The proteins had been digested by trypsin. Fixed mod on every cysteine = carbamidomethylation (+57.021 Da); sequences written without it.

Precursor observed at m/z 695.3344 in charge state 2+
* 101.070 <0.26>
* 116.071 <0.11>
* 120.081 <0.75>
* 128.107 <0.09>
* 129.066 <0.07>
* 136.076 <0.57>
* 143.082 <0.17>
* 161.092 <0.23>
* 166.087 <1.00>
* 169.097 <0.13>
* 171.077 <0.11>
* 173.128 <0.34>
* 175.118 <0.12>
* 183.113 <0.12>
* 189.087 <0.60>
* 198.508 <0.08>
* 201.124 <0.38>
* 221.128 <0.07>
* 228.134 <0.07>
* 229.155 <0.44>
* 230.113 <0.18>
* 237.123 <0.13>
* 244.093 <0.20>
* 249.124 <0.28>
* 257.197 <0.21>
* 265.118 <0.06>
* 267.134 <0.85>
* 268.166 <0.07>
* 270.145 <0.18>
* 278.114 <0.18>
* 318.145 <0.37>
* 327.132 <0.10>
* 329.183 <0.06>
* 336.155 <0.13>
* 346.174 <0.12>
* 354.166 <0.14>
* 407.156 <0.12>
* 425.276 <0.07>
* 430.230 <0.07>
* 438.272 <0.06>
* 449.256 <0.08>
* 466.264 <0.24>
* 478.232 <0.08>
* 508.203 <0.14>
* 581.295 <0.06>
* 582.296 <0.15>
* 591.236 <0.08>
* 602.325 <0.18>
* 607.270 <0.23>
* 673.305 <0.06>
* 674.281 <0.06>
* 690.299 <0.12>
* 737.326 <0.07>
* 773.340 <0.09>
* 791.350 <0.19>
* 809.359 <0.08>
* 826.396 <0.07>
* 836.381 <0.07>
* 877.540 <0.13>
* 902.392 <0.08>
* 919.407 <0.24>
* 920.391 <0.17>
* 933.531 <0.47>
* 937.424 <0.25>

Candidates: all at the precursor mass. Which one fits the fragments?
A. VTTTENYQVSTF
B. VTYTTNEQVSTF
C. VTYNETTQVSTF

C; VTYNETTQVSTF. Matched b and y ions by option: 7 for A, 7 for B and 9 for C.

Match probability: 90%
Identified fragments: 166.087 -> y1, 267.134 -> y2, 354.166 -> y3, 581.295 -> y5, 201.124 -> b2, 478.232 -> b4, 607.270 -> b5, 809.359 -> b7, 937.424 -> b8, 249.124 -> y2-H2O, 336.155 -> y3-H2O, 183.113 -> b2-H2O, 346.174 -> b3-H2O, 690.299 -> b6-H2O, 791.350 -> b7-H2O, 919.407 -> b8-H2O, 920.391 -> b8-NH3, 173.128 -> a2, 161.092 -> int. ST-CO, 171.077 -> int. ST-H2O, 189.087 -> int. ST, 228.134 -> int. QV, 230.113 -> int. TQ, 237.123 -> int. TY-CO, 244.093 -> int. NE, 265.118 -> int. TY, 278.114 -> int. YN, 329.183 -> int. TQV, 407.156 -> int. YNE, 430.230 -> int. TTQV, 508.203 -> int. TYNE, 101.070 -> imm. Q, 120.081 -> imm. F, 136.076 -> imm. Y